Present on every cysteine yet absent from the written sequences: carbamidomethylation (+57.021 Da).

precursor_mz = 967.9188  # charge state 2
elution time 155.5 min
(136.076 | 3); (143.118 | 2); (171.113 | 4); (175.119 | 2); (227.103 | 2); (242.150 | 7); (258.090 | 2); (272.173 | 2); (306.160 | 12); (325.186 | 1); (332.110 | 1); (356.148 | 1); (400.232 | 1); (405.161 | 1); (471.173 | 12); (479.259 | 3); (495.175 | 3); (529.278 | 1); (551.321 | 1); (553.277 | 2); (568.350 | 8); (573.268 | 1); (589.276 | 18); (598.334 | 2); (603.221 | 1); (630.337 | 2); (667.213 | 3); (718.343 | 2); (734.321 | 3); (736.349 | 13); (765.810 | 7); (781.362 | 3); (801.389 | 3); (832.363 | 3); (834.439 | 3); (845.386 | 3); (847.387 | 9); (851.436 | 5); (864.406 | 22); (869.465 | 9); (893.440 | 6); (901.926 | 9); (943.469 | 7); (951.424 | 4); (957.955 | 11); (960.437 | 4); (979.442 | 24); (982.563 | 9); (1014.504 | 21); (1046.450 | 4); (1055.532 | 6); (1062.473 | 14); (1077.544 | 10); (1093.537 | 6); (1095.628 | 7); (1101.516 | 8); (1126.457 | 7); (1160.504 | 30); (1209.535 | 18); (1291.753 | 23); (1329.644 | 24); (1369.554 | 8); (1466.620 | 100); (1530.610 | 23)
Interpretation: AVAYPCFM[Oxidation]DQFPADMR
Probability: 99%
Precursor mass error: +3.6 ppm; Explained intensity: 51%; Bonds covered: 10 of 15; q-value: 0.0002; Taxon: Toxoplasma gondii; Neutral mass: 1933.823 Da; Order not fixed by the main ion series: A1-V2, P5-F7, P12-D14
Annotation: 136.08 Imm-Y, 143.12 a2, 171.11 b2, 175.12 y1, 242.15 b3, 306.16 y2, 405.16 PCF internal, 589.28 y5, 718.34 y6-H2O, 736.35 y6, 765.81 y12 2+, 847.39 y7-NH3, 864.41 y7, 979.44 y8, 1062.47 y9-CH4SO, 1126.46 y9, 1209.54 y10-CH4SO, 1466.62 y12-CH4SO, 1530.61 y12

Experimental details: The study's record names Homo sapiens and Toxoplasma gondii RH. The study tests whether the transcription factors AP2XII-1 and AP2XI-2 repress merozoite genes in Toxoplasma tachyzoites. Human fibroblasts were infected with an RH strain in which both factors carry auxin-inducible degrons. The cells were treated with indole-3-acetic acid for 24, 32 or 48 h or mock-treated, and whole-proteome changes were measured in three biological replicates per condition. Sample details: strain: RH AP2XII-1 mAID / AP2XI-2 mAID; material: infected human foreskin fibroblast cells; genotype: AP2XII-1 and AP2XI-2 conditional double knockdown (auxin-inducible degron); treatment: indole-3-acetic acid (AP2 depletion); time: 48 h; medium: DMEM with 10% fetal bovine serum. Digested with trypsin. For these measurements the instrument was Q Exactive HF.